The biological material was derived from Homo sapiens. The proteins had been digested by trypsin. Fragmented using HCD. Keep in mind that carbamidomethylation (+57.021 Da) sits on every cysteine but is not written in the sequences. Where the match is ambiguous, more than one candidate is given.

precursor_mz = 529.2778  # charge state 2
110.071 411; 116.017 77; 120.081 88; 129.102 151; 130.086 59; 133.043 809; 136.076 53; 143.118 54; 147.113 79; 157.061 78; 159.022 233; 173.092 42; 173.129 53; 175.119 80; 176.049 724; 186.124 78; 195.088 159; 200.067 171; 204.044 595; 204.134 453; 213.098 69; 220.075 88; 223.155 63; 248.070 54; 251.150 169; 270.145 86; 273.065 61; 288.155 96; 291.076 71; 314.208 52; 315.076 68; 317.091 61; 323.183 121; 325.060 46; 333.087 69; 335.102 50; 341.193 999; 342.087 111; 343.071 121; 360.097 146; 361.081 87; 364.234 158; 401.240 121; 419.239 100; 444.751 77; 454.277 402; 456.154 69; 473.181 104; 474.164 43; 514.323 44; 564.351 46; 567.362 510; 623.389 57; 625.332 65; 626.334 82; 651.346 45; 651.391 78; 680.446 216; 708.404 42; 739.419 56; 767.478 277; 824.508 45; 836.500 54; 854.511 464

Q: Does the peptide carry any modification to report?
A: Yes, modified as follows: carbamylation on the N-terminus.

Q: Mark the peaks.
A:
- y1 +K, 147.113
- y2 +G, 204.134
- y3 +H, 341.193
- y4 +L, 454.277
- y5 +L, 567.362
- y6 +I, 680.446
- y7 +S, 767.478
- y8 +S, 854.511
- b1 +[Carbamyl]-C, 204.044
- b2 +S, 291.076
- y1-H2O, 129.102
- y1-NH3, 130.086
- y2-H2O, 186.124
- y3-H2O, 323.183
- y8-H2O, 836.500
- b2-H2O, 273.065
- b3-H2O, 360.097
- b4-H2O, 473.181
- a1, 176.049
- int. HG, 195.088
- int. LH-CO, 223.155
- int. LH, 251.150
- int. SSI-H2O, 270.145
- int. SSI, 288.155
- int. SIL, 314.208
- int. LLH, 364.234
- int. SSIL, 401.240
- imm(H), 110.071
- imm(C(cam)), 133.043

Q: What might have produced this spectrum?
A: [Carbamyl]-CSSILLHGK, high, 99%

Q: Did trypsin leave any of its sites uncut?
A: None were missed.